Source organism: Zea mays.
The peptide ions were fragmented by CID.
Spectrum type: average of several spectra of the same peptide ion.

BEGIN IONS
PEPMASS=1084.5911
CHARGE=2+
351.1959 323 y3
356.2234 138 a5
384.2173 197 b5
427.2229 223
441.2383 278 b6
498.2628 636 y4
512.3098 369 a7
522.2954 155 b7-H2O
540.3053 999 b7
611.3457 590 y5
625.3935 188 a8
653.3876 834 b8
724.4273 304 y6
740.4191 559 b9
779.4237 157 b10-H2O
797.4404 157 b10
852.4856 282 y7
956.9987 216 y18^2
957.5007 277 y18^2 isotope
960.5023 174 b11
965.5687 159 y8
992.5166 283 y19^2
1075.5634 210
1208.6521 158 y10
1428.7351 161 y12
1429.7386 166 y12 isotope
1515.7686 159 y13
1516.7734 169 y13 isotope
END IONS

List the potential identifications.
AIAGAGVLSGYDQLQILFFGK
Reliability: almost certain

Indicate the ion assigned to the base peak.
The signal at m/z 540.3053 corresponds to b7, namely the first 7 residues (AIAGAGV), charge 1+.

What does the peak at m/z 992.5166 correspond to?
What appears at m/z 992.5166 is y19^2, namely the last 19 residues (AGAGVLSGYDQLQILFFGK), charge 2+.